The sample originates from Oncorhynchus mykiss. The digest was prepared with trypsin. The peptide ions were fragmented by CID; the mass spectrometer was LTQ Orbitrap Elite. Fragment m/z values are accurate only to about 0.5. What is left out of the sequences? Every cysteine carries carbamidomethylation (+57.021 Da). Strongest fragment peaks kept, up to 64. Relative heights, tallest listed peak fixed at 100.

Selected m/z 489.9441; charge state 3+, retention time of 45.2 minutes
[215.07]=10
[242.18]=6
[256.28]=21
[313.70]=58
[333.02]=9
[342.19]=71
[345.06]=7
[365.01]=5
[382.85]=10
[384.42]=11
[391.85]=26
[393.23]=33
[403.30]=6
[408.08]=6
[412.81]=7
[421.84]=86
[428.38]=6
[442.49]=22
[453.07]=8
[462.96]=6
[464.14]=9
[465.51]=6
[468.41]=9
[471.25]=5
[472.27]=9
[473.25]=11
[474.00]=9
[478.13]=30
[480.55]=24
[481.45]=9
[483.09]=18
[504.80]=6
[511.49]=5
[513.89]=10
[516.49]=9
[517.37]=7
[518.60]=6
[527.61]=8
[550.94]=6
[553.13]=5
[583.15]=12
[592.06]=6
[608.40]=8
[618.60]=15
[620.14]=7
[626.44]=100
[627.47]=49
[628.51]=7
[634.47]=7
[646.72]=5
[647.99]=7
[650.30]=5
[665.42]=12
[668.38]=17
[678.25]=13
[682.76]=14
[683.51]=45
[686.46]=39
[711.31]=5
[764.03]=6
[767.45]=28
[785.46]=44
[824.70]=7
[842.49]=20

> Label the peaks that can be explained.
215.07,b2
256.28,y2-H2O
313.70,y6++
342.19,y7++
382.85,y8-H2O++
384.42,b8-H2O++
391.85,y8++
393.23,b8++
412.81,b9-H2O++
421.84,b9++
442.49,y4
504.80,b11-H2O++
513.89,b11++
527.61,y11++
592.06,y12++
608.40,y6-H2O
618.60,y13-H2O++
626.44,y6
665.42,y7-H2O
668.38,b7-H2O
678.25,y14++
683.51,y7
686.46,b7
767.45,b8-H2O
785.46,b8
842.49,b9

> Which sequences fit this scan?
ITAETGLVGPSPAVR (99%)

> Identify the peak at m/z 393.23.
The peak at m/z 393.23 comes from b8++, that is, the first 8 residues (ITAETGLV), charge 2+.

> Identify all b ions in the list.
b2, b7, b8, b9 and b11.